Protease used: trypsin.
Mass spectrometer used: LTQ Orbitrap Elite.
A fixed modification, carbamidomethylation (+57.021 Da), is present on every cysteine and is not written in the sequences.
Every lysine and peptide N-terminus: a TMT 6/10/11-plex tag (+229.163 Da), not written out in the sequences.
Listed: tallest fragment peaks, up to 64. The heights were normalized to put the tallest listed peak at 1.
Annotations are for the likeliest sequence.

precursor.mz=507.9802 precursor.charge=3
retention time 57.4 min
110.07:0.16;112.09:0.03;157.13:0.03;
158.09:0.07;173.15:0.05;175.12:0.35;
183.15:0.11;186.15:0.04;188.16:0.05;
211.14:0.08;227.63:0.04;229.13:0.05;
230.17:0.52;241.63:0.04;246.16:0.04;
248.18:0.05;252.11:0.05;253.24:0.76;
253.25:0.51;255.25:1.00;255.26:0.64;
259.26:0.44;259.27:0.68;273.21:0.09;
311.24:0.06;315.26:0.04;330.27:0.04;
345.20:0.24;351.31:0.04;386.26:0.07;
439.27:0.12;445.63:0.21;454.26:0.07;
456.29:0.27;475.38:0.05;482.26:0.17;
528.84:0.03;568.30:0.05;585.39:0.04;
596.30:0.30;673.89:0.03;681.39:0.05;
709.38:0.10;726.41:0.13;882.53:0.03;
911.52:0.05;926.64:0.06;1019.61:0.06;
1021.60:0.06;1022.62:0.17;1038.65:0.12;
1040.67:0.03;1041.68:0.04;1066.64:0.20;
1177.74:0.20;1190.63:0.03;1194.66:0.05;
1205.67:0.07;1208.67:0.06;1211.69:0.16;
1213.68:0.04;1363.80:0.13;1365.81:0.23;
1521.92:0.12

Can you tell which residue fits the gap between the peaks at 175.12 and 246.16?
The gap is 71.04, which matches alanine (A), residue mass 71.04.

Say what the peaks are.
110.07 imm. H, 112.09 imm. R-NH3, 158.09 y1-NH3, 175.12 y1, 229.13 y2-NH3, 230.17 cleaved tag, 241.63 b2++, 246.16 y2, 345.20 b1, 439.27 y4-NH3, 454.26 a2, 456.29 y4, 482.26 b2, 568.30 a3, 585.39 int. NLK, 596.30 b3, 681.39 a4, 709.38 b4, 926.64 y6, 1038.65 a5, 1066.64 b5, 1177.74 y8, 1521.92 precursor

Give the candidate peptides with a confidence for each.
DHNLKPLAR 99%

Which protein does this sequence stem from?
Acetyl-CoA acyltransferase 2 (MGAL_10B023465, A0A8B6C5G7), residues 273 to 281; the same sequence is also encoded elsewhere (other genes: 1).

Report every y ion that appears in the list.
y1, y2, y4, y6 and y8.